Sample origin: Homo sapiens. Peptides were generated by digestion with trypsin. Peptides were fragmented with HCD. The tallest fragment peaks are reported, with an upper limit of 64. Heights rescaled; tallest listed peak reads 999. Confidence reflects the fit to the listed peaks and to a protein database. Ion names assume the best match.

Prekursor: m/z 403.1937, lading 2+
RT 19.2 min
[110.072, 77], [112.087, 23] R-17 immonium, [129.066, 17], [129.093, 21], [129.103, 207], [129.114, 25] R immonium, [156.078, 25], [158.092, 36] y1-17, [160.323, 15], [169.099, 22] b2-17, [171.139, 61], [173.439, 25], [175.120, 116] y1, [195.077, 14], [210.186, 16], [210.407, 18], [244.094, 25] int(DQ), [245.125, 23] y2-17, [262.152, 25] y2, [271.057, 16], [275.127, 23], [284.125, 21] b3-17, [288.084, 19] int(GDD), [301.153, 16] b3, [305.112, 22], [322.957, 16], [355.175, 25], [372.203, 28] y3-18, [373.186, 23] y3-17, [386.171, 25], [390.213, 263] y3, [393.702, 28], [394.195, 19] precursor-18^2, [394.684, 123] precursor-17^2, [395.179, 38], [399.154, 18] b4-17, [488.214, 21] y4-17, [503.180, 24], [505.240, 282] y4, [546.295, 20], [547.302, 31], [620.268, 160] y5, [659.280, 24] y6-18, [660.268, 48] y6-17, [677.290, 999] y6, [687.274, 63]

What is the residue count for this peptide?
Residue count: 7.

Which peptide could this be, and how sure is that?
{"KGDDQSR": 0.99}

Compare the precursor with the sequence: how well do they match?
The m/z should be 403.1936 in theory, so the error is +0.3 ppm.

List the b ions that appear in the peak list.
b3.